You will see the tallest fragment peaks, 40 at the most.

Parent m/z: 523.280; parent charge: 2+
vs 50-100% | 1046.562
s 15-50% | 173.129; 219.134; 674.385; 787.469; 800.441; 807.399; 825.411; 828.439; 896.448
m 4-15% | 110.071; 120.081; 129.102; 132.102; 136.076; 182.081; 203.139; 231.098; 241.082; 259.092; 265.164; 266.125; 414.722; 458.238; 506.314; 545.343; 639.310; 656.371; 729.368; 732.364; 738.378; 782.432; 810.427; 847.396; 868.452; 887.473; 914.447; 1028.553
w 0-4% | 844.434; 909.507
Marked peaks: 132.10: y1, 203.14: y2, 545.34: y5, 674.39: y6, 787.47: y7, 259.09: b2, 914.45: b8, 656.37: y6-H2O, 241.08: b2-H2O, 639.31: b5-H2O, 738.38: b6-H2O, 825.41: b7-H2O, 896.45: b8-H2O, 231.10: a2
Ranking:
1. EELERVSAL (0.99)
Share of listed intensity explained: 33%; Bond coverage: 5 of 8; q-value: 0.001; Protein match: Intraflagellar transport protein 81 homolog (IFT81, Q8WYA0); Residues: 463-471; Species: Homo sapiens

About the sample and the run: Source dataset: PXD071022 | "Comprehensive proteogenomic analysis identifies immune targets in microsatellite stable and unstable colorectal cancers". Species sampled: Homo sapiens. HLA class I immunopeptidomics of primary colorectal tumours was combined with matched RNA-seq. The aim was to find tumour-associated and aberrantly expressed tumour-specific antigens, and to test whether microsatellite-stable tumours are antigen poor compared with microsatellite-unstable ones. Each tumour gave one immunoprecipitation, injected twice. Recorded for this sample: material: primary tumor tissue (colon); clinical group: colorectal adenocarcinoma; extract: HLA class I peptides (W6/32 immunoprecipitation). There was no protease digestion in this experiment. For these measurements the instrument was Orbitrap Ascend.